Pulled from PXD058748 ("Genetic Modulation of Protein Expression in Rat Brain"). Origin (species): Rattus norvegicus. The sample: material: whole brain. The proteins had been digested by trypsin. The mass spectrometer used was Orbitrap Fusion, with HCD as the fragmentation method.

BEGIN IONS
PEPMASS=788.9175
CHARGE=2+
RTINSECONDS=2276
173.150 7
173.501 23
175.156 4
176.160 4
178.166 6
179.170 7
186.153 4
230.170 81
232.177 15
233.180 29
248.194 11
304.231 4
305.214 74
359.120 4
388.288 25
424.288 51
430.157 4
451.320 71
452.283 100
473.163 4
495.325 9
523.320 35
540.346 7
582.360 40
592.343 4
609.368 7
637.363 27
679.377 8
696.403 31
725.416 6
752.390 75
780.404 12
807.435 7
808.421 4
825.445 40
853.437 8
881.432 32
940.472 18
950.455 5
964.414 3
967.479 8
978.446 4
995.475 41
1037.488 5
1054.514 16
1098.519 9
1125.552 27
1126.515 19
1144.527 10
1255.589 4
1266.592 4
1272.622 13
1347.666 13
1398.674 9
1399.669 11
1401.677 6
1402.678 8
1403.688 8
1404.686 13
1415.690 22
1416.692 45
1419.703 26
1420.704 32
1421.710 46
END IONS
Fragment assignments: y1+ (451.320); y2+ (582.360); y3+ (696.403); y4+ (825.445); y5+ (940.472); y6+ (1054.514); y7+ (1125.552); b1+ (452.283); b2+ (523.320); b3+ (637.363); b4+ (752.390); b5+ (881.432); b6+ (995.475); b7+ (1126.515); y3-NH3+ (679.377); y4-H2O+ (807.435); y4-NH3+ (808.421); y6-NH3+ (1037.488); b6-NH3+ (978.446); a1+ (424.288); a2+ (495.325); a3+ (609.368); a5+ (853.437); a6+ (967.479); a7+ (1098.519); parent-NH3++ (780.404); int(NDE) (359.120); int(ANDE) (430.157); int(NDEN) (473.163); cleaved tag (305.214)
Peptide call: (tmtpro)-FANDENMK(tmtpro) (prob. 99%)
Molecular formula: C56[13C]14H111N13[15N]4O21S
Error: -0.5 ppm
Observed mass: 1575.820 Da
Order not shown by the fragments: none